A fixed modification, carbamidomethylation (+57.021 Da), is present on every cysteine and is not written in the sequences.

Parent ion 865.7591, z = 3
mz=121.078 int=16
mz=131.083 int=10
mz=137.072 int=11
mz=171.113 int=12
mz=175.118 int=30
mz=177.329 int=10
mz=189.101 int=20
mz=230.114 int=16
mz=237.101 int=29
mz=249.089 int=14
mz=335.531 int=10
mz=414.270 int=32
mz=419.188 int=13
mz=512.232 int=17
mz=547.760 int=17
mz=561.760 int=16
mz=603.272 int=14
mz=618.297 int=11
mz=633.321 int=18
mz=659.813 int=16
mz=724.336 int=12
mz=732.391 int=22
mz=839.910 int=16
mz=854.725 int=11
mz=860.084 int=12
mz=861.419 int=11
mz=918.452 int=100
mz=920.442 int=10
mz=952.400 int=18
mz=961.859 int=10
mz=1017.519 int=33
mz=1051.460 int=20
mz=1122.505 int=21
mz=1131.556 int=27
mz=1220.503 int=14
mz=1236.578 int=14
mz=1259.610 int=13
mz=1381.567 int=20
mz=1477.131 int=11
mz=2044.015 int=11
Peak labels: 175.118 is y1; 419.188 is y3; 633.321 is y5; 732.391 is y6; 861.419 is y7; 918.452 is y8; 1017.519 is y9; 1131.556 is y10; 1259.610 is y11; 952.400 is b8; 1051.460 is b9; 1122.505 is b10; 561.760 is b10(2+); 618.297 is b11(2+); 659.813 is b12-18(2+); 724.336 is b13-17(2+); 860.084 is precursor-17(3+); 171.113 is internal VA; 230.114 is internal TQ
Peptide: (ac)-ADHDDKEVVALTQNVGEVTIEDR
Estimated probability: 0.90
Runners-up: ADHDDK(ac)EVVALTQNVGEVTIEDR (prob. 0.10)
The peaks do not settle the modification site.
Mods: acetylation on the N-terminus
Molecular formula: C108H175N31O43
Theoretical neutral mass: 2594.2460 Da
Explained intensity: 57%
Bond coverage: 13 of 22
Protein match: Water stress and hypersensitive response domain-containing protein (LOC112276805, A9T7E0)
Location: 2-24
Neutral mass: 2594.255 Da

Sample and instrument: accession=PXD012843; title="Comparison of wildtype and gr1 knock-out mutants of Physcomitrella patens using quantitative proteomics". Taxon: Physcomitrium patens. The sample: material: protonema; treatment: low light; mixed genotypes: wild type background (plastid roGFP2 sensor line) and gr1 knockout. Protease: trypsin. Precursors were fragmented using HCD; instrument: Q Exactive.